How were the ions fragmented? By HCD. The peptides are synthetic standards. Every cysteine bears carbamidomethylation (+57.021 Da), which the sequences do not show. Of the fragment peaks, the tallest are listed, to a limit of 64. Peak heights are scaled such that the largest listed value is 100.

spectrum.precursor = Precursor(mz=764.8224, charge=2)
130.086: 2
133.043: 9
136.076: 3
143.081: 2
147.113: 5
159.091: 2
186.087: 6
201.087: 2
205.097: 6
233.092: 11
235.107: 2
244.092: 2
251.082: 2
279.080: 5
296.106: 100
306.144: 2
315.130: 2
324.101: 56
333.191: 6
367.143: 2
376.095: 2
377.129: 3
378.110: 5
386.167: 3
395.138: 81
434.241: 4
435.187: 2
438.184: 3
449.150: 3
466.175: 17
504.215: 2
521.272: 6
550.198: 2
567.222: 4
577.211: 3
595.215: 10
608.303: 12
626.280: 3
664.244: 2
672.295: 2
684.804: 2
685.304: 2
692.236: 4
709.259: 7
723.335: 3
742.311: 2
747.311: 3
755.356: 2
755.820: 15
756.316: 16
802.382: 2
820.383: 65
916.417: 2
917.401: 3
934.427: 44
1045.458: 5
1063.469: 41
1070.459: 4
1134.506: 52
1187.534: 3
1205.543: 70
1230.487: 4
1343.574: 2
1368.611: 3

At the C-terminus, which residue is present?
K (lysine).

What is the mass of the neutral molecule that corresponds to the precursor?
The m/z less the proton mass (1.00728), all multiplied by 2, is 1527.630 Da.

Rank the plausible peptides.
CYAAENPDSSTWK
Confidence: 99%
Next best: n/a

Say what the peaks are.
- 147.113: y1
- 333.191: y2
- 434.241: y3
- 521.272: y4
- 608.303: y5
- 723.335: y6
- 820.383: y7
- 934.427: y8
- 1063.469: y9
- 1134.506: y10
- 1205.543: y11
- 1368.611: y12
- 684.804: y12^2
- 324.101: b2
- 395.138: b3
- 466.175: b4
- 595.215: b5
- 709.259: b6
- 130.086: y1-17
- 916.417: y8-18
- 917.401: y8-17
- 1045.458: y9-18
- 1187.534: y11-18
- 377.129: b3-18
- 577.211: b5-18
- 692.236: b6-17
- 133.043: a1
- 296.106: a2
- 367.143: a3
- 438.184: a4
- 567.222: a5
- 755.820: prec-18^2
- 756.316: prec-17^2
- 143.081: int AA
- 201.087: int AE
- 235.107: int YA
- 244.092: int EN
- 306.144: int YAA
- 315.130: int AEN
- 386.167: int AAEN
- 435.187: int YAAE
- 136.076: Y immonium
- 159.091: W immonium
- 685.304: y12^2+i

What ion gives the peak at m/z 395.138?
m/z 395.138 is labelled b3, which refers to the first 3 residues (CYA), charge 1+.

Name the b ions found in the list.
b2, b3, b4, b5 and b6.